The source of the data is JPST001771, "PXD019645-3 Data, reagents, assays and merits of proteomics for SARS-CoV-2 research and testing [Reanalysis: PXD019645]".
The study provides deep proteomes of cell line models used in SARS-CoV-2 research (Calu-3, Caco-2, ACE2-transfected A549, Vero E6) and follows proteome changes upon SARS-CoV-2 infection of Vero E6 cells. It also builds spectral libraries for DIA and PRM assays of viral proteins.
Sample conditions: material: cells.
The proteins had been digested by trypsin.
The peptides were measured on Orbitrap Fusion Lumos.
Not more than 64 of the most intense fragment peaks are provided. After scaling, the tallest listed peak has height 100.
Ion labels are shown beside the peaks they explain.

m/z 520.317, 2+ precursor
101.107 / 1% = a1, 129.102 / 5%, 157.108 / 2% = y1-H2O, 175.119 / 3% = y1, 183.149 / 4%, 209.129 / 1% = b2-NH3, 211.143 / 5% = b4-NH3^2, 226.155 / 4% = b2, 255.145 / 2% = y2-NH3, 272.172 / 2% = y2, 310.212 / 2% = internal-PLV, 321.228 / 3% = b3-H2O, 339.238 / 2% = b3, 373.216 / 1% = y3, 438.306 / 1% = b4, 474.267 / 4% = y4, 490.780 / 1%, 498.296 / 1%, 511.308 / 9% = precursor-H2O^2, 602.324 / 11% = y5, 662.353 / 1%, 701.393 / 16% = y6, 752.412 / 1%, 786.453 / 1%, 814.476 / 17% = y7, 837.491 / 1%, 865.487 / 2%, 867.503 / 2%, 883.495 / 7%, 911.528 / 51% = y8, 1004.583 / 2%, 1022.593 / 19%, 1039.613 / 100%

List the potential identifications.
- KPLVQTTPR: 99%

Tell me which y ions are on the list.
y1, y2, y3, y4, y5, y6, y7 and y8.

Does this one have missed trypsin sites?
No missed sites.

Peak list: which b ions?
b2, b3 and b4.